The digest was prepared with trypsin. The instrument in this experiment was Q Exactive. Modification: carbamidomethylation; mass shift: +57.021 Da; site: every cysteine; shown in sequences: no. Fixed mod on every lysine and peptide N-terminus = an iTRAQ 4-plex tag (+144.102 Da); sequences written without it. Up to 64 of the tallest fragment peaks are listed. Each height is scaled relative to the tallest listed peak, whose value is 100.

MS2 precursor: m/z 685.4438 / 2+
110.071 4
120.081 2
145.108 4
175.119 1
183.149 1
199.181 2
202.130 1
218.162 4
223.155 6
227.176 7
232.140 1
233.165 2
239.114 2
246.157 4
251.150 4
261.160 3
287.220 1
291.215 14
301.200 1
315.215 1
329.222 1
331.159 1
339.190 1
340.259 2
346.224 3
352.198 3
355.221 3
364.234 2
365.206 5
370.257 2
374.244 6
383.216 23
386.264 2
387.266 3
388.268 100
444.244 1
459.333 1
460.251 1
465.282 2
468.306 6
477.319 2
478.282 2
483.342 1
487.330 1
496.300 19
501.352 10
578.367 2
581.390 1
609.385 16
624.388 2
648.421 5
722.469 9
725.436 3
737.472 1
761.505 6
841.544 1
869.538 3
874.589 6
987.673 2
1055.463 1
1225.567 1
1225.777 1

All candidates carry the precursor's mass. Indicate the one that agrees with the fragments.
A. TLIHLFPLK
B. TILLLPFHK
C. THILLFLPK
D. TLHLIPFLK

Option C. For the b and y ions, the match counts are 8 for A, 2 for B, 13 for C and 8 for D.

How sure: 99%
Fragment annotation: 110.071 -> imm. H, 120.081 -> imm. F, 145.108 -> tag ion, 199.181 -> int(IL-CO), 218.162 -> a1, 223.155 -> int(HI-CO), 227.176 -> int(IL), 233.165 -> int(LF-CO), 246.157 -> b1, 251.150 -> int(HI), 261.160 -> int(LF), 291.215 -> y1, 340.259 -> int(ILL), 355.221 -> a2, 364.234 -> int(HIL), 365.206 -> b2-H2O, 370.257 -> y2-H2O, 374.244 -> int(LLF), 383.216 -> b2, 388.268 -> y2, 468.306 -> a3, 477.319 -> int(HILL), 483.342 -> y3-H2O, 487.330 -> int(ILLF), 496.300 -> b3, 501.352 -> y3, 581.390 -> a4, 609.385 -> b4, 648.421 -> y4, 722.469 -> b5, 761.505 -> y5, 841.544 -> a6, 869.538 -> b6, 874.589 -> y6, 987.673 -> y7